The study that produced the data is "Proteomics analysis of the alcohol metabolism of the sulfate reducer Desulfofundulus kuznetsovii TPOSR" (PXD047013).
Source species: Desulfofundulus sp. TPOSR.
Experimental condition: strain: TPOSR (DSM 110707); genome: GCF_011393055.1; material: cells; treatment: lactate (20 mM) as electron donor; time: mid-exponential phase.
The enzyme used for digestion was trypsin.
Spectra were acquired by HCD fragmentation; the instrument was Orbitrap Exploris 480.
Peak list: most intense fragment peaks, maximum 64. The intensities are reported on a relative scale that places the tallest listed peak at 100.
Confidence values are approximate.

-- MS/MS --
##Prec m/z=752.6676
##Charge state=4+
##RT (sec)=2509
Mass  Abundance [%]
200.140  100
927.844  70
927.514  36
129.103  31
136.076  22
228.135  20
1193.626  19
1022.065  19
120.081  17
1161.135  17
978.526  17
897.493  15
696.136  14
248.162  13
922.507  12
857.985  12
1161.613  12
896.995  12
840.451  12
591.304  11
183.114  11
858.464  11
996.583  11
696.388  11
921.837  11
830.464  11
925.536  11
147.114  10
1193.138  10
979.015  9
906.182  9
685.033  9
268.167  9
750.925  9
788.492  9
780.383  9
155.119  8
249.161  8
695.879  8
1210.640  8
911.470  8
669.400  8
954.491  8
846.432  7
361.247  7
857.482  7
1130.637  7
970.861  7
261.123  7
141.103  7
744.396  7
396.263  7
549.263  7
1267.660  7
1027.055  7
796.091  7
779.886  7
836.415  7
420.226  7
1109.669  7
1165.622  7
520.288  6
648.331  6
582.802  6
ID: NIPGIKPMSADGLNVYDLLAHNTLVITK (prob. 0.90)
Modified residues: none | Backbone bonds with an ion: 13 of 27 | Protein match: Large ribosomal subunit protein uL4 (rplD, A0A1M6G7V7) | Location: 169-196 | Observed mass: 3006.641 Da | Stretches of unproven order: N1-I2, P3-K6, P7-G12, N14-V15, D17-L18, N22-V25
Annotation: 129.103 [y1-H2O] | 136.076 [immonium Y] | 147.114 [y1] | 200.140 [a2] | 228.135 [b2] | 248.162 [y2] | 268.167 [int. IPG] | 361.247 [y3] | 396.263 [int. PGIK] | 591.304 [b12 2+] | 669.400 [y12 2+] | 695.879 [y26 4+] | 750.925 [y13 2+] | 788.492 [y7] | 857.482 [y15 2+] | 857.985 [y15 2+ iso1] | 925.536 [y8] | 927.514 [y26 3+] | 927.844 [y26 3+ iso1] | 996.583 [y9] | 1027.055 [y19-NH3 2+] | 1109.669 [y10] | 1193.138 [y22 2+]